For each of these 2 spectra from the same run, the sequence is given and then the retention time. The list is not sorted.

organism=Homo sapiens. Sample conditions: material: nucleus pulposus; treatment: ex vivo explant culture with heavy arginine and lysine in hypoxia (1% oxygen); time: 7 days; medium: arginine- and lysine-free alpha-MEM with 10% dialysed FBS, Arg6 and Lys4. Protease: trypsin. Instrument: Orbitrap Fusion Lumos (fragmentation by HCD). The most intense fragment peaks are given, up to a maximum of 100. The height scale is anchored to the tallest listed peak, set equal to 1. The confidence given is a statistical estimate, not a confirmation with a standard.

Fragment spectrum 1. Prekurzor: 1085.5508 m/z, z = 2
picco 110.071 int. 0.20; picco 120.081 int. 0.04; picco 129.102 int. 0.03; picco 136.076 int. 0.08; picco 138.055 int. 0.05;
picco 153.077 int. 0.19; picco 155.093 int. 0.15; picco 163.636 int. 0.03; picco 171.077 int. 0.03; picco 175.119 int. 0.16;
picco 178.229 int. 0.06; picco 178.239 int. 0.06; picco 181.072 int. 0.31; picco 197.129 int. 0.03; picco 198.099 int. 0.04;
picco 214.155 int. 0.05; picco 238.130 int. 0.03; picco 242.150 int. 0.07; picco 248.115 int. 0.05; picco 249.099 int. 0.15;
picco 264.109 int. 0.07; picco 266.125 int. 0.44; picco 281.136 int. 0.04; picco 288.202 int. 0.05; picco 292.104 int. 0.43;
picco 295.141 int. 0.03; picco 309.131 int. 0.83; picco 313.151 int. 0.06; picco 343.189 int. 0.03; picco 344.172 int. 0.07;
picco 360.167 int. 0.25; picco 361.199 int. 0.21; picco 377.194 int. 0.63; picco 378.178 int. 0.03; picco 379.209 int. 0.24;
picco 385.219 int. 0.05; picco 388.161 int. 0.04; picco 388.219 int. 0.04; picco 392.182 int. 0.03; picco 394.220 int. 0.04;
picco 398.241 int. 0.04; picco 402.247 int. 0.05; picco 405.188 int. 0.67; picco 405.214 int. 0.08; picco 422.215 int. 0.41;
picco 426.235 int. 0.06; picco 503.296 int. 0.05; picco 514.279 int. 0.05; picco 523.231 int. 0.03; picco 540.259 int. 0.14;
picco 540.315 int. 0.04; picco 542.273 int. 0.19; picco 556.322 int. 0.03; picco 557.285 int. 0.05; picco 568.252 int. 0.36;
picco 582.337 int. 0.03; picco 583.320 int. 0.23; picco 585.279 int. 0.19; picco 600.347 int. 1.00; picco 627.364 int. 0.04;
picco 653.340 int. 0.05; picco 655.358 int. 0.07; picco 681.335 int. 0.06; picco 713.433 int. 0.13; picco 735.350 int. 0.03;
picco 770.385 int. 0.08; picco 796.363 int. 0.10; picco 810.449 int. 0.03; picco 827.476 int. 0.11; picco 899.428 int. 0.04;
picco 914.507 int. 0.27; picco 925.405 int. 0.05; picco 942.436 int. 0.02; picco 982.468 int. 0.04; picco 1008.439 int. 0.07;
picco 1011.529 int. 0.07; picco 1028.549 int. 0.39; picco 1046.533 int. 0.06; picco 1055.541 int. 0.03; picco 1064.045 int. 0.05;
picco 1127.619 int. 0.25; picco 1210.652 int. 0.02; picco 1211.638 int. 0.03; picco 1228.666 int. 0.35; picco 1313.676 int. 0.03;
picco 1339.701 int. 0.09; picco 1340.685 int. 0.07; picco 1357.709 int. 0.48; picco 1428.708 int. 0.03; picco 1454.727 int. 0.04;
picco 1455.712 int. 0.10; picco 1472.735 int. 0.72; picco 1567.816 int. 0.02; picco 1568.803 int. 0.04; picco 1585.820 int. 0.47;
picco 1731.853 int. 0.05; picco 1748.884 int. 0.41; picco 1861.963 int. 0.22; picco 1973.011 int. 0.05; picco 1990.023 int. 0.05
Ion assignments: 175.119 is y1; 288.202 is y2; 402.247 is y3; 503.296 is y4; 600.347 is y5; 713.433 is y6; 827.476 is y7; 914.507 is y8; 1028.549 is y9; 1127.619 is y10; 1228.666 is y11; 1357.709 is y12; 1472.735 is y13; 1585.820 is y14; 1748.884 is y15; 1861.963 is y16; 1990.023 is y17; 181.072 is b1; 309.131 is b2; 422.215 is b3; 585.279 is b4; 942.436 is b7; 385.219 is y3-17; 582.337 is y5-18; 583.320 is y5-17; 810.449 is y7-17; 1011.529 is y9-17; 1210.652 is y11-18; 1211.638 is y11-17; 1339.701 is y12-18; 1340.685 is y12-17; 1454.727 is y13-18; 1455.712 is y13-17; 1567.816 is y14-18; 1568.803 is y14-17; 1731.853 is y15-17; 1973.011 is y17-17; 292.104 is b2-17; 405.188 is b3-17; 568.252 is b4-17; 681.335 is b5-17; 796.363 is b6-17; 925.405 is b7-17; 153.077 is a1; 281.136 is a2; 394.220 is a3; 557.285 is a4; 214.155 is int. QL-28; 242.150 is int. QL; 295.141 is int. PTN-18; 313.151 is int. PTN; 392.182 is int. YID; 405.214 is int. QLY; 426.235 is int. NIPT; 110.071 is H immonium; 136.076 is Y immonium
Potential peptides: {"(carb)-HQLYIDETVNSNIPTNLR": "good"}
RT (min): 92.3

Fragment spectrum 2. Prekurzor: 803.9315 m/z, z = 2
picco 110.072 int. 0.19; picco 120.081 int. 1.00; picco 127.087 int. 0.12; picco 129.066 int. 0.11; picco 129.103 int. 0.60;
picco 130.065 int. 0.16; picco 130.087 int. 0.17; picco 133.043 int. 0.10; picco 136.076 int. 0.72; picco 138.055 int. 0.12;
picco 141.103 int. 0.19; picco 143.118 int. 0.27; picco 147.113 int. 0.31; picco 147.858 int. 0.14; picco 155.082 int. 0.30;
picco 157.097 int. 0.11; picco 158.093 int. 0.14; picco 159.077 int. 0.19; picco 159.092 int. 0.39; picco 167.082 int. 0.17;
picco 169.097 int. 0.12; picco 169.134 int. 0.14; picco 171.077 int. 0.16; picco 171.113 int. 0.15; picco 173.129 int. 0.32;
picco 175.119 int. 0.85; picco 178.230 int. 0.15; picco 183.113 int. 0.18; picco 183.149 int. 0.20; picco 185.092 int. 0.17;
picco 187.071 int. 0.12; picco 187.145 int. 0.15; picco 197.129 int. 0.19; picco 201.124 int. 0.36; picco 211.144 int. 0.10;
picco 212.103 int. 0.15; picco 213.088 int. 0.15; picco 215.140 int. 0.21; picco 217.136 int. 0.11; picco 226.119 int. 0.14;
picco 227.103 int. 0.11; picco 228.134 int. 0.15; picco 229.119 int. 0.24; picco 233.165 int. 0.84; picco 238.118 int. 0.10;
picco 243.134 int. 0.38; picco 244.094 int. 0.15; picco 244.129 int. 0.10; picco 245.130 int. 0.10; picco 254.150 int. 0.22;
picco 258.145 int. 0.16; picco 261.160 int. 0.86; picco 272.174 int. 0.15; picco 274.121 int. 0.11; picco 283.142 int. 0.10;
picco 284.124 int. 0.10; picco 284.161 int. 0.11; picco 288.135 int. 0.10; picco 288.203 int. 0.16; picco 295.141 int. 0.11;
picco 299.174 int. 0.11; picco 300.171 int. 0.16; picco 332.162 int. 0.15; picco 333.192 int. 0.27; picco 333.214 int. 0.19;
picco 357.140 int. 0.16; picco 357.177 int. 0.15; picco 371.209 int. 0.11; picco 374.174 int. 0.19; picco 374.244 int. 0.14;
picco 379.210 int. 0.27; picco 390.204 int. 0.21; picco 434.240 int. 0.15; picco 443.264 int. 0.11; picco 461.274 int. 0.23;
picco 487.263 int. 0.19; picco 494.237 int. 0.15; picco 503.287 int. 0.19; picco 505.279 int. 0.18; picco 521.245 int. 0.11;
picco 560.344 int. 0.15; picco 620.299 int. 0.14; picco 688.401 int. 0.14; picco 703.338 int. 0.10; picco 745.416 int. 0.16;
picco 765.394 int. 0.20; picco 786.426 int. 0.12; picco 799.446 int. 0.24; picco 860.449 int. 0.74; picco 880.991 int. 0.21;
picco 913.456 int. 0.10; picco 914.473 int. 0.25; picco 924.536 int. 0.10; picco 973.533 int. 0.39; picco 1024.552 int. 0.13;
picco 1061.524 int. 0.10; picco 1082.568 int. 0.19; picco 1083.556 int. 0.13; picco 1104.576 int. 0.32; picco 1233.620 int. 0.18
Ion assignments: 147.113 is y1; 333.214 is y3; 461.274 is y4; 560.344 is y5; 688.401 is y6; 860.449 is y8; 973.533 is y9; 1104.576 is y10; 1233.620 is y11; 261.160 is b2; 374.244 is b3; 503.287 is b4; 129.103 is y1-18; 130.087 is y1-17; 443.264 is y4-18; 786.426 is b7-18; 233.165 is a2; 374.174 is int. LEM; 390.204 is int. FLE; 487.263 is int. LEMI; 521.245 is int. FLEM; 120.081 is F immonium
Potential peptides: {"LFLEMIGN(deam)QVQSVK": "good"}
RT (min): 113.1